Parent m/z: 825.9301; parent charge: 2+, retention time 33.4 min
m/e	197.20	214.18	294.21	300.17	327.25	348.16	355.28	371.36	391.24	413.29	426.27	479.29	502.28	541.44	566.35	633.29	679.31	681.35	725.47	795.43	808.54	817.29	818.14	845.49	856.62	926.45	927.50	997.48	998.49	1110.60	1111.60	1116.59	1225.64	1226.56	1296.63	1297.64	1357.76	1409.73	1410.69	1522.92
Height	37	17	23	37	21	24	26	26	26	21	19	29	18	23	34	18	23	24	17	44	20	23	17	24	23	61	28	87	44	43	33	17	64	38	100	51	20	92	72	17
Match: KILADLAMNDSNAFK
Match probability: 99%
Modifications: none
Chemical formula: C72H119N19O23S
Matched intensity: 81%
Backbone bonds with an ion: 12 of 14
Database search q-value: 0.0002
Precursor neutral mass: 1649.846 Da
Residues whose order the peaks leave open: N12-A13, F14-K15
Fragment matches: a2 = 214.18, y2 = 294.21, a3 = 327.25, y3-NH3 = 348.16, b3 = 355.28, b4 = 426.27, y4 = 479.29, b5 = 541.44, y5 = 566.35, b13++ = 679.31, y6 = 681.35, b7 = 725.47, y7 = 795.43, precursor-H2O++ = 817.29, b8 = 856.62, y8 = 926.45, y8 13C = 927.50, y9 = 997.48, y9 13C = 998.49, y10 = 1110.60, y10 13C = 1111.60, y11 = 1225.64, y11 13C = 1226.56, y12 = 1296.63, y12 13C = 1297.64, b13 = 1357.76, y13 = 1409.73, y13 13C = 1410.69, y14 = 1522.92

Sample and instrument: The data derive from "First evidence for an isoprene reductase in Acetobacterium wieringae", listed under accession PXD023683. Sample conditions: organism: enrichment culture (Acetobacterium wieringae and Comamonas sp.); material: cells; medium: H2/bicarbonate minimal medium; treatment: isoprene; time: 10 days. Protein cleavage by trypsin. For these measurements the instrument was Orbitrap Fusion Lumos and fragmentation was done by HCD. Fragment masses are of low resolution, good to about 0.5 m/z.